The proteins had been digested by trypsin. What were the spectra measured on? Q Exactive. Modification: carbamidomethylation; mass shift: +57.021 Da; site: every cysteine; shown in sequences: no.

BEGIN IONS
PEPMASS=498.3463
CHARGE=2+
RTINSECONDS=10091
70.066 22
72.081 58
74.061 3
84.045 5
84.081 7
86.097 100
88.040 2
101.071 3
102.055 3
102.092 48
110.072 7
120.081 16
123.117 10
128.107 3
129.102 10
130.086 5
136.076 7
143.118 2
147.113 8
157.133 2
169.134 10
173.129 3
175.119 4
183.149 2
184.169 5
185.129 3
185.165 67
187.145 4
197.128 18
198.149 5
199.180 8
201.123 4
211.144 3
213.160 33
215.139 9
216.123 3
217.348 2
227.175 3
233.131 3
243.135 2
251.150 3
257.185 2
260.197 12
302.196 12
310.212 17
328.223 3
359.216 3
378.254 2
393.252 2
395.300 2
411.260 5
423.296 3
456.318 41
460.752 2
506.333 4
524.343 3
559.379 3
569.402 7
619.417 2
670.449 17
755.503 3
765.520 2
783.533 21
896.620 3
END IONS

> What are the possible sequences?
{"VLLTLPVIK": "99%"}

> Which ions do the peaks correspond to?
147.11 y1 +K, 260.20 y2 +I, 456.32 y4 +PV, 569.40 y5 +L, 670.45 y6 +T, 783.53 y7 +L, 896.62 y8 +L, 213.16 b2 +VL, 129.10 y1-H2O, 130.09 y1-NH3, 765.52 y7-H2O, 619.42 b6-H2O, 185.17 a2, 169.13 int(PV-CO), 183.15 int(LP-CO), 187.15 int(LT-CO), 197.13 int(PV), 199.18 int(LL-CO), 211.14 int(LP), 215.14 int(LT), 227.18 int(LL), 310.21 int(LPV), 328.22 int(LLT), 411.26 int(TLPV), 423.30 int(LPVI), 70.07 Imm-P, 72.08 Imm-V, 74.06 Imm-T, 84.08 Imm-K-NH3, 86.10 Imm-L/I

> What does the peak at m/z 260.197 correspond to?
m/z 260.197, ion y2, the last 2 residues (IK), charge 1+.

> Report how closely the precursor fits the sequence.
Calculated m/z 498.3468 implies an error of -1.0 ppm.

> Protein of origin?
Pigment epithelium-derived factor precursor (serpinf1, Q66I20), residues 299 to 307.